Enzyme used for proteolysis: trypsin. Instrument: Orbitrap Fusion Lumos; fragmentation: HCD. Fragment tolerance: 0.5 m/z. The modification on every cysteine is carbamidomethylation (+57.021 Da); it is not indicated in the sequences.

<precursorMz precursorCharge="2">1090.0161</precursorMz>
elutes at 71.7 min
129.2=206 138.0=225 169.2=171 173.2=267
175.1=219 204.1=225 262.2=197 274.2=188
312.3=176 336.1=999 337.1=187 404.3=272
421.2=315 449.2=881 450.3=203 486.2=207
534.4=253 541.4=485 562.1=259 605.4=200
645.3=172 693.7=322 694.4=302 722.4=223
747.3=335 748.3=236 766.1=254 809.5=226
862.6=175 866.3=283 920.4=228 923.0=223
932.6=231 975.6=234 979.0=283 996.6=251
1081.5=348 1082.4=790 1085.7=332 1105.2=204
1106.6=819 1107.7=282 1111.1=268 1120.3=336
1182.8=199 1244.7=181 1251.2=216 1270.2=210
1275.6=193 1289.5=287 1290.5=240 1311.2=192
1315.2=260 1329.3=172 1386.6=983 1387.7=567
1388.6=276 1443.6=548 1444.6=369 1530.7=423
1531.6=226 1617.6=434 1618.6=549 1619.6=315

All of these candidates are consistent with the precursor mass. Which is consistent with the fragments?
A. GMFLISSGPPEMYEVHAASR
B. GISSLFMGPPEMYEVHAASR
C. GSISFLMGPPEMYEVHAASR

Select A (GMFLISSGPPEMYEVHAASR). Compare the matched b and y ions: 19 for A, 12 for B and 12 for C.

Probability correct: 99%
Annotated peaks: 336.1 b3, 1386.6 y12, 449.2 b4, 1387.7 y12 isotope, 1443.6 y13, 541.4 y5, 1617.6 y15, 1530.7 y14, 1444.6 y13 isotope, 693.7 y12^2+, 421.2 a4, 1289.5 y11, 404.3 y4, 766.1 y14^2+, 1290.5 y11 isotope, 932.6 y8, 809.5 y15^2+, 1531.6 y14 isotope, 722.4 y13^2+, 175.1 y1, 450.3 b4 isotope, 262.2 y2, 645.3 y11^2+